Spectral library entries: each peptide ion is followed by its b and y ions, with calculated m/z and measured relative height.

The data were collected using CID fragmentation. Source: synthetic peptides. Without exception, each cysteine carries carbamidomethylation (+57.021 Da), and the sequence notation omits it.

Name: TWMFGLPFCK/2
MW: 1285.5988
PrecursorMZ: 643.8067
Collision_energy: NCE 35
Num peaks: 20
288.134 42 b(2)
307.143 2 y(2)
361.189 1 y(6)++
419.175 19 b(3)
434.723 1 y(7)++
454.212 2 y(3)
500.243 3 y(8)++
551.265 100 y(4)
566.243 11 b(4)
593.283 3 y(9)++
623.265 4 b(5)
664.349 9 y(5)
721.370 45 y(6)
736.349 45 b(6)
833.401 1 b(7)
868.439 56 y(7)
980.470 2 b(8)
999.479 88 y(8)
1140.500 7 b(9)
1185.558 1 y(9)

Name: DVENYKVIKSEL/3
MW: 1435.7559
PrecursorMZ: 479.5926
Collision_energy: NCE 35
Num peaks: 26
215.103 9 b(2)
261.145 1 y(2)
295.181 1 y(5)++
344.145 1 b(3)
344.716 2 y(6)++
348.177 1 y(3)
375.177 3 b(6)++
408.763 1 y(7)++
424.711 1 b(7)++
458.188 1 b(4)
490.295 1 y(8)++
547.316 5 y(9)++
589.356 5 y(5)
611.838 100 y(10)++
621.251 1 b(5)
653.338 4 b(11)++
661.372 1 y(11)++
688.424 3 y(6)
749.346 1 b(6)
816.519 1 y(7)
848.415 1 b(7)
961.499 1 b(8)
979.582 1 y(8)
1089.594 1 b(9)
1093.625 1 y(9)
1176.626 1 b(10)

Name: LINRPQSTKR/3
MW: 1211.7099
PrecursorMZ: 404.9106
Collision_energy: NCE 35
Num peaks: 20
152.111 1 y(2)++
175.119 4 y(1)
227.175 7 b(2)
246.150 1 y(4)++
249.163 1 b(4)++
297.690 1 b(5)++
303.214 1 y(2)
310.180 1 y(5)++
341.218 7 b(3)
358.706 2 y(6)++
361.719 2 b(6)++
436.757 4 y(7)++
455.759 2 b(8)++
491.294 3 y(4)
493.778 100 y(8)++
519.806 2 b(9)++
550.320 15 y(9)++
619.352 1 y(5)
716.405 1 y(6)
910.510 1 b(8)

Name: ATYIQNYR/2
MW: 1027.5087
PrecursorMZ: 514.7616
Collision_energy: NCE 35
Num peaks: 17
173.092 5 b(2)
175.119 6 y(1)
290.646 1 y(4)++
336.155 15 b(3)
338.182 10 y(2)
347.188 1 y(5)++
428.719 100 y(6)++
449.239 30 b(4)
452.225 28 y(3)
479.243 9 y(7)++
577.298 10 b(5)
580.284 74 y(4)
691.341 4 b(6)
693.368 44 y(5)
854.404 3 b(7)
856.431 37 y(6)
957.479 1 y(7)

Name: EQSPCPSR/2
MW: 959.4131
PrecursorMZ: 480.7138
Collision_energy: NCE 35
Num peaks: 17
175.119 5 y(1)
258.108 17 b(2)
260.121 1 y(4)++
262.151 3 y(2)
308.647 61 y(5)++
345.140 4 b(3)
352.163 31 y(6)++
359.204 100 y(3)
416.193 1 y(7)++
442.193 2 b(4)
519.234 7 y(4)
602.224 2 b(5)
616.287 44 y(5)
699.277 1 b(6)
703.319 23 y(6)
786.309 1 b(7)
831.378 1 y(7)

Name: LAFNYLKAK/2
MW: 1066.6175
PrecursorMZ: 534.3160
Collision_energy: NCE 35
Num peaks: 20
185.128 11 b(2)
218.150 7 y(2)
230.168 1 y(4)++
311.700 1 y(5)++
332.197 3 b(3)
346.245 8 y(3)
368.721 2 y(6)++
442.255 100 y(7)++
446.240 4 b(4)
459.329 14 y(4)
461.263 1 b(8)++
477.774 49 y(8)++
609.303 6 b(5)
622.392 19 y(5)
722.387 6 b(6)
736.435 31 y(6)
850.482 4 b(7)
883.504 52 y(7)
921.519 12 b(8)
954.541 6 y(8)

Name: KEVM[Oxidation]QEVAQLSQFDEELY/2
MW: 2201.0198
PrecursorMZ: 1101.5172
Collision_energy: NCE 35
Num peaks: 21
357.213 5 b(3)
424.208 2 y(3)
504.249 10 b(4)
530.261 2 b(9)++
553.250 4 y(4)
630.319 1 b(11)++
632.307 7 b(5)
668.277 5 y(5)
694.348 1 b(12)++
761.350 30 b(6)
767.882 4 b(13)++
815.346 14 y(6)
825.396 5 b(14)++
860.418 66 b(7)
889.917 18 b(15)++
931.455 56 b(8)
943.404 19 y(7)
954.438 58 b(16)++
1010.980 100 b(17)++
1030.436 52 y(8)
1059.514 66 b(9)

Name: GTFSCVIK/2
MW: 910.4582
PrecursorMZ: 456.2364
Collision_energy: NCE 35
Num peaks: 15
147.113 11 y(1)
159.076 17 b(2)
260.152 9 y(4)++
260.197 9 y(2)
306.145 2 b(3)
359.265 2 y(3)
377.202 83 y(6)++
393.177 5 b(4)
427.726 2 y(7)++
519.296 11 y(4)
553.208 1 b(5)
606.328 46 y(5)
652.276 7 b(6)
753.396 100 y(6)
765.360 31 b(7)

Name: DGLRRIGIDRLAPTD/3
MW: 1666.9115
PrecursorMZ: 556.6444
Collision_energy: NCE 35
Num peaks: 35
173.056 1 b(2)
235.092 6 y(2)
286.140 2 b(3)
299.675 8 b(5)++
332.145 33 y(3)
356.217 2 b(6)++
384.727 16 b(7)++
394.201 3 y(7)++
403.182 8 y(4)
441.269 44 b(8)++
442.241 20 b(4)
479.254 7 y(9)++
498.783 51 b(9)++
516.266 4 y(5)
535.796 100 y(10)++
576.833 6 b(10)++
598.342 5 b(5)
613.846 10 y(11)++
633.375 7 b(11)++
668.894 11 b(12)++
672.367 44 y(6)
691.897 1 y(12)++
711.426 5 b(6)
717.420 4 b(13)++
748.439 1 y(13)++
768.448 23 b(7)
776.950 1 y(14)++
787.394 8 y(7)
881.532 4 b(8)
900.479 3 y(8)
957.500 6 y(9)
996.559 1 b(9)
1070.584 6 y(10)
1152.660 1 b(10)
1336.781 1 b(12)